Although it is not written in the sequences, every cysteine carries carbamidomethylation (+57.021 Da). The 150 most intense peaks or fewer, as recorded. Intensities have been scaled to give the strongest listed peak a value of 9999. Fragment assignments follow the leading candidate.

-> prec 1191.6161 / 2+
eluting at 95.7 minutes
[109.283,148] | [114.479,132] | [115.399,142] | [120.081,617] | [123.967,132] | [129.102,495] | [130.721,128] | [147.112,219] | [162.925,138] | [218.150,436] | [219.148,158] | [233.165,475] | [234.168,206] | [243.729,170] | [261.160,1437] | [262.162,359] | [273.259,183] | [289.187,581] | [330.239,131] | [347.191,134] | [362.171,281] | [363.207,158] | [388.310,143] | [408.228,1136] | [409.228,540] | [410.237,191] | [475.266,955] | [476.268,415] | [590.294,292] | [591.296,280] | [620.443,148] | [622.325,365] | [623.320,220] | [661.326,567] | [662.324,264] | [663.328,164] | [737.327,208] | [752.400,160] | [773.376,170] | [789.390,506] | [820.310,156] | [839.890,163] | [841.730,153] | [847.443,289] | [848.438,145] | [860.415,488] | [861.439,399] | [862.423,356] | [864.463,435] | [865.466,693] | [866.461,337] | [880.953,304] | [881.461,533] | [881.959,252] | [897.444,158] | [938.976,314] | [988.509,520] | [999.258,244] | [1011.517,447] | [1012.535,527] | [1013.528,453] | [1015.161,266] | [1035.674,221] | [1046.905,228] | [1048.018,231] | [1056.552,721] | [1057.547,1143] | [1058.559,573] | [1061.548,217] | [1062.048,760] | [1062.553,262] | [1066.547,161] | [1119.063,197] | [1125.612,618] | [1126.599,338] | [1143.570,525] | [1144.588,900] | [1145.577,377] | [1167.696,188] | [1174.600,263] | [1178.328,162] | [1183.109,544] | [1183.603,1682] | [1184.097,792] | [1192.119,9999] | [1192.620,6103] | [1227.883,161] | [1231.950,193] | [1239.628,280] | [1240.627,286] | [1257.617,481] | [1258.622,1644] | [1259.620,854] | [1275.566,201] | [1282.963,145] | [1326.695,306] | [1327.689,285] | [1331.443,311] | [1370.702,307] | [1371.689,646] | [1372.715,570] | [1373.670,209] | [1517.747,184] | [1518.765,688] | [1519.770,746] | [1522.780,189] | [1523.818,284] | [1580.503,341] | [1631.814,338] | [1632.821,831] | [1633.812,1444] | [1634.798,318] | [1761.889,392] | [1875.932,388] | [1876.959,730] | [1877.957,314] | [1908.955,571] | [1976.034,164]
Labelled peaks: y1 +K (147.112), y2 +A (218.150), y3 +A (289.187), y4 +W (475.266), y5 +D (590.294), y6 +A (661.326), y7 +Q (789.390), y8 +A (860.415), y10 +PV (1056.552), y11 +S (1143.570), y12 +N[Deamidated] (1258.622), y13 +I (1371.689), y14 +F (1518.765), y15 +N (1632.821), y16^2+ +K (880.953), y17 +D (1875.932), y19^2+ +FV (1061.548), b2 +FL (261.160), b3 +F (408.228), b5 +VD (622.325), b7 +KN (864.463), b8 +F (1011.517), b10 +IN[Deamidated] (1239.628), b11 +S (1326.695), b13 +PV (1522.780), b15^2+ +AQ (861.439), y1-H2O (129.102), b7-NH3 (847.443), a2 (233.165), prec-NH3^2+ (1183.109), internal-FVD (362.171), immonium F (120.081), b2 13C (262.162), b3 13C (409.228), y4 13C (476.268), y6 13C (662.324), y6 13C2 (663.328), y16^2+ 13C (881.461), y16^2+ 13C2 (881.959), b10 13C (1240.627), y12 13C (1259.620), b11 13C (1327.689), y14 13C (1519.770), y15 13C (1633.812)
Best candidate: FLFVDKNFIN[Deamidated]SPVAQADWAAK [0.90]
Chemical formula: C113H164N26O31
Monoisotopic mass: 2381.2056 Da
Intensity explained: 38%
Protein: Myosin-11 (MYH11, P35749)
Measured neutral mass: 2381.218 Da

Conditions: The sample is from Homo sapiens. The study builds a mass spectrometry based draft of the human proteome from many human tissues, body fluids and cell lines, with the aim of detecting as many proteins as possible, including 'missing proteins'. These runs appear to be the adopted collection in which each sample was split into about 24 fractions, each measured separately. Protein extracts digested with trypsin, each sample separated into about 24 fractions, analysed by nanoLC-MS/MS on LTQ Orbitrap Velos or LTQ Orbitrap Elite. The proteins underwent trypsin digestion. MS/MS fragmentation: HCD.